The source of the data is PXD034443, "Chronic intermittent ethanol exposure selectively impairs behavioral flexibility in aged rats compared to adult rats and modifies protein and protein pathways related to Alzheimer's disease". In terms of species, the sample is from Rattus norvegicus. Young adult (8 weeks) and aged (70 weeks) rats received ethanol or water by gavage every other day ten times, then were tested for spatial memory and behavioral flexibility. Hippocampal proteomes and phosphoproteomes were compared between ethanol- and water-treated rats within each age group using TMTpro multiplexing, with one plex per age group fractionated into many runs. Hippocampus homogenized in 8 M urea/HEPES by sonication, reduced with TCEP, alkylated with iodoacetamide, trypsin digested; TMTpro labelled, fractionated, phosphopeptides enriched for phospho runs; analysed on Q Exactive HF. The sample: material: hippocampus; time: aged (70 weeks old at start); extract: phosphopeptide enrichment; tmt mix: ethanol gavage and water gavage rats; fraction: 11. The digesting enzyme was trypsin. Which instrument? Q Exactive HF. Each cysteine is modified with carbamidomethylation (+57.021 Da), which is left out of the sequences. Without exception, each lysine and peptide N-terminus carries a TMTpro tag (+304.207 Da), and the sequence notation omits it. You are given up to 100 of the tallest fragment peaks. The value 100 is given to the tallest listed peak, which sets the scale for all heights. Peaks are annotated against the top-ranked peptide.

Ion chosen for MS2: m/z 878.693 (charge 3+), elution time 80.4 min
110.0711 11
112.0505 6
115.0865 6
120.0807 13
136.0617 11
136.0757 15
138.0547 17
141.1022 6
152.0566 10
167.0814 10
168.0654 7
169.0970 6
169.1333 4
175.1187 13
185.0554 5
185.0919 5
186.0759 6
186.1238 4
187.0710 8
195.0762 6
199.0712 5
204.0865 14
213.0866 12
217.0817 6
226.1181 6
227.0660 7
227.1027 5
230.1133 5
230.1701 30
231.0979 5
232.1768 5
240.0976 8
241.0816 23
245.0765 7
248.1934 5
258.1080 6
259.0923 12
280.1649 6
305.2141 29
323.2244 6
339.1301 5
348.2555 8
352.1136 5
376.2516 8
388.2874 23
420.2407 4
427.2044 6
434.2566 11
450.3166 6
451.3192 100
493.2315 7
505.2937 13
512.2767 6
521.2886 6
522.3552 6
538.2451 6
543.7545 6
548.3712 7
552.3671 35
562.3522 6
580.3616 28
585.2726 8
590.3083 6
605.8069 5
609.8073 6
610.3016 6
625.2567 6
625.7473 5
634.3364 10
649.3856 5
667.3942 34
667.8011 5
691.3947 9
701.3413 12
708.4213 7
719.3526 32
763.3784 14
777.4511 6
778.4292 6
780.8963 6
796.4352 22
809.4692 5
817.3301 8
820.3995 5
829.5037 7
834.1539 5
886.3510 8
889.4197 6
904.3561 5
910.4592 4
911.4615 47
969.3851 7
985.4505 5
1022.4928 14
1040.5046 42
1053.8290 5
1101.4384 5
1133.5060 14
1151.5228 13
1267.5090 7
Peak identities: y1 +K at 451.3192, y2 +T at 552.3671, y3 +D at 667.3942, y4 +E at 796.4352, y5 +D at 911.4615, y6 +E at 1040.5046, b1 +E at 434.2566, b2 +S at 521.2886, b4 +S(ph)E at 817.3301, b5 +S at 904.3561, y3-H2O at 649.3856, y4-H2O at 778.4292, y6-H2O at 1022.4928, b3-H3PO4 at 590.3083, b4-H3PO4 at 719.3526, b5-H2O at 886.3510, b7-H3PO4 at 1101.4384, cleaved tag at 305.2141
Match: ESS(ph)EST(ph)NT(ph)TIEDEDTK
Reliability: 0.30
Other contenders: ESS(ph)ES(ph)TNT(ph)TIEDEDTK [0.25]; ESS(ph)EST(ph)NTT(ph)IEDEDTK [0.15]; ESS(ph)ES(ph)TNTT(ph)IEDEDTK [0.10]
The peaks do not settle the modification site.
Observed mass: 2633.057 Da